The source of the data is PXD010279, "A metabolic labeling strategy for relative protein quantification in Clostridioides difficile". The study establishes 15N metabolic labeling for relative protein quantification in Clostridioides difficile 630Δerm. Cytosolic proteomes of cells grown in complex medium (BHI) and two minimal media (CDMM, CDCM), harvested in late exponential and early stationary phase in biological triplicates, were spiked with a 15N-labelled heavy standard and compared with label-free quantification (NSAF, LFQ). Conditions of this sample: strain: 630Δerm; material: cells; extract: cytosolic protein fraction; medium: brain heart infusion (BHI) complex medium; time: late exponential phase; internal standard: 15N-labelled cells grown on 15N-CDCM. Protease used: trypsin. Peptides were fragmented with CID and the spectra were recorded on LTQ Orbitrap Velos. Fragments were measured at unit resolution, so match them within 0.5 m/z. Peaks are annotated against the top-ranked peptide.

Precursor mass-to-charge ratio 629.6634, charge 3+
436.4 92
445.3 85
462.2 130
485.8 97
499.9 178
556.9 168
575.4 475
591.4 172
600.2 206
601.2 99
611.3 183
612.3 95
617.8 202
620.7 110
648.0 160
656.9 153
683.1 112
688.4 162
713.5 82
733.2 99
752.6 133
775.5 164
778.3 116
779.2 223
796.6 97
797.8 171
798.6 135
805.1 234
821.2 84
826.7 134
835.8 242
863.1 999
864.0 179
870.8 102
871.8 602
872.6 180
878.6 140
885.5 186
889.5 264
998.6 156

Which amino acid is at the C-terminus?
K (lysine).

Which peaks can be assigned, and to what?
462.2 -> y4; 575.4 -> y5 +L; 688.4 -> y6 +L; 775.5 -> y7 +S; 889.5 -> y8 +N; 805.1 -> y14^2; 878.6 -> y15^2 +F; 885.5 -> b7; 998.6 -> b8 +I; 499.9 -> b8^2; 556.9 -> b9^2 +N; 656.9 -> b11^2 +SL; 713.5 -> b12^2 +L; 591.4 -> b10-H2O^2; 648.0 -> b11-H2O^2; 826.7 -> b14-H2O^2; 445.3 -> y8^2 or y4-NH3

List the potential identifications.
MFINHELINSLLEDAK (99%)

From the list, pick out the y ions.
y4, y5, y6, y7, y8, y14 and y15.

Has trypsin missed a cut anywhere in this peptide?
No missed sites.

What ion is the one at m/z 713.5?
You are looking at b12^2 at m/z 713.5, which corresponds to the first 12 residues (MFINHELINSLL), charge 2+.